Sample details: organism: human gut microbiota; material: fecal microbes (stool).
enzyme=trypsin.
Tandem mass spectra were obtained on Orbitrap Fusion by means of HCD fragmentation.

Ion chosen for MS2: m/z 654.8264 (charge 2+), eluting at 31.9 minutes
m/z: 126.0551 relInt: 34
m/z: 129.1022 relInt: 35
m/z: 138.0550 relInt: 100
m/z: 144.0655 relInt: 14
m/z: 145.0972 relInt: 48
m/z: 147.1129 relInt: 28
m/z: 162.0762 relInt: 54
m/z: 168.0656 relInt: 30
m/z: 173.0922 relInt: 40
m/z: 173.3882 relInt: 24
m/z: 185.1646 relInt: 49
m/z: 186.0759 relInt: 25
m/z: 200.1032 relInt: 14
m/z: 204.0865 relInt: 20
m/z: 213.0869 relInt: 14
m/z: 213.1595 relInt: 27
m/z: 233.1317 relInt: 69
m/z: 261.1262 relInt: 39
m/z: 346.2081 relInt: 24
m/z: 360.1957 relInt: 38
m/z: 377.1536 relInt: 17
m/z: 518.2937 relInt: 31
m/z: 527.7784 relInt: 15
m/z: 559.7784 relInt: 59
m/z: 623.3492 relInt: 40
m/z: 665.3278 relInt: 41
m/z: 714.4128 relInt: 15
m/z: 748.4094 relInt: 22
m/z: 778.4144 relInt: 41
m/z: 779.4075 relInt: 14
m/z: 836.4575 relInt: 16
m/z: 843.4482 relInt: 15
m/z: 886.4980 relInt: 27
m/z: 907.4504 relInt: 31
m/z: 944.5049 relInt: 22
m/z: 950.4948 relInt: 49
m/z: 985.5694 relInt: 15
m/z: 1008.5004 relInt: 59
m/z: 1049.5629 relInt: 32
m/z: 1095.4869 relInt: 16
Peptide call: TAQTELM(ox)TAAQK 99%
Modifications: oxidation on M7; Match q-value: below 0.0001; Measured neutral mass: 1307.638 Da; Residues the ladder does not order: T1-A2, T8-A9, A10-Q11
Assigned peaks: y1-H2O at 129.1022, a2 at 145.0972, y1 at 147.1129, b2 at 173.0922, y3 at 346.2081, y5 at 518.2937, y10-H2O^2 at 559.7784, y6 at 665.3278, y7-CH4SO at 714.4128, y7 at 778.4144, y8 at 907.4504, y9-CH4SO at 944.5049, y9 at 1008.5004